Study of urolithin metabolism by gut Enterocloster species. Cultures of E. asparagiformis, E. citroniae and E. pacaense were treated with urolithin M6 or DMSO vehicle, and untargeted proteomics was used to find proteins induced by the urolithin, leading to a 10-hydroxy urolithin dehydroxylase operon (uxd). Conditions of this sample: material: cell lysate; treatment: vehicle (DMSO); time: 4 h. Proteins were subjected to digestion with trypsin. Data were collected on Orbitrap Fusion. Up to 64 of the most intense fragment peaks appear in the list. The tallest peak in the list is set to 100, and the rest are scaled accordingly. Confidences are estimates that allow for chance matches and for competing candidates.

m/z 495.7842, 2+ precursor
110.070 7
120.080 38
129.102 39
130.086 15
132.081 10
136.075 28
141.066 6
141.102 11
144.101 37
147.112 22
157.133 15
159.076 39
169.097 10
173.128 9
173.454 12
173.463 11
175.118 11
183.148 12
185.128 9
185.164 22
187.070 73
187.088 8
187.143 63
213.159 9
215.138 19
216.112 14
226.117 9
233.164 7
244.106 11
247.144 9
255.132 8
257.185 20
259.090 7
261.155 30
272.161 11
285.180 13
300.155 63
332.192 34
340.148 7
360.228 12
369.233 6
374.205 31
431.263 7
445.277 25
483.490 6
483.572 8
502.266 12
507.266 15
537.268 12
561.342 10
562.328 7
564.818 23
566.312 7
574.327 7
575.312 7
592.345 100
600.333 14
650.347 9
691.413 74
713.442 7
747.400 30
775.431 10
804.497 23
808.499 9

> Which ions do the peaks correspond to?
y1 +K 147.112; y2 +N 261.155; y3 +A 332.192; y4 +L 445.277; y5 +F 592.345; y6 +V 691.413; y7 +L 804.497; b2 +DA 187.070; b3 +L 300.155; y1-H2O 129.102; y1-NH3 130.086; y5-NH3 575.312; a2 159.076; a3 272.161; internal AL-CO 157.133; internal AL 185.128; internal LV-CO 185.164; internal LV 213.159; internal VF 247.144; internal LVF 360.228; internal ALVF 431.263; F immonium 120.080

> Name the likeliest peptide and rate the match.
DALVFLANK (very high, 99%)

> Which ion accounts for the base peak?
The signal at m/z 592.345 corresponds to y5, namely the last 5 residues (FLANK), charge 1+.